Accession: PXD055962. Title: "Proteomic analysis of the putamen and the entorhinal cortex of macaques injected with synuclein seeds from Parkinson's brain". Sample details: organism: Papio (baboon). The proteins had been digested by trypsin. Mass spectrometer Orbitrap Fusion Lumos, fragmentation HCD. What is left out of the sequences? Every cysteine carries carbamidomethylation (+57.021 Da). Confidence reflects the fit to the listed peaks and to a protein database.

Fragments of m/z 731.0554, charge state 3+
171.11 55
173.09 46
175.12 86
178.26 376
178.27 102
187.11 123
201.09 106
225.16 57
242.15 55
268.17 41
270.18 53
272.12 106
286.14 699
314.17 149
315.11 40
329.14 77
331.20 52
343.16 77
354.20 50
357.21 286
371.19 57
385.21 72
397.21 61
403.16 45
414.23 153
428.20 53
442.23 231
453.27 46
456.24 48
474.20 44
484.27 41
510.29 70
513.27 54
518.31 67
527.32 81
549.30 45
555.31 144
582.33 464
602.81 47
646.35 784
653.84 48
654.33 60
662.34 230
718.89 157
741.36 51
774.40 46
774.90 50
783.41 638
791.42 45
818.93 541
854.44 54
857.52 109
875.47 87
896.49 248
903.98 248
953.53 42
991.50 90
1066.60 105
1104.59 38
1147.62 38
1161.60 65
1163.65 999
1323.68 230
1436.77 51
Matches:
#1 LGDVGIAELCPGLLHPSSSLR (prob. 99%)
Elemental formula: C95H159N27O30S
Calculated mass: 2190.1467 Da
Backbone bonds with an ion: 14 of 20
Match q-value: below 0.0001
Peaks accounted for:
175.12 → y1 +R
549.30 → y5
646.35 → y6 +P
783.41 → y7 +H
896.49 → y8 +L
1066.60 → y10 +GL
1163.65 → y11 +P
582.33 → y11(2+)
1323.68 → y12 +C
662.34 → y12(2+)
1436.77 → y13 +L
718.89 → y13(2+)
818.93 → y15(2+) +AE
875.47 → y16(2+) +I
903.98 → y17(2+) +G
171.11 → b2 +LG
286.14 → b3 +D
385.21 → b4 +V
442.23 → b5 +G
555.31 → b6 +I
774.40 → y14-H2O(2+)
357.21 → a4
414.23 → a5
527.32 → a6
173.09 → int AE-CO
201.09 → int AE
242.15 → int GIA
268.17 → int PGL
270.18 → int VGI
272.12 → int GDV
314.17 → int IAE
315.11 → int CPG
329.14 → int GDVG
371.19 → int GIAE
403.16 → int ELC
428.20 → int LCPG
474.20 → int AELC
518.31 → int PGLLH
774.90 → y14-H2O(2+) iso1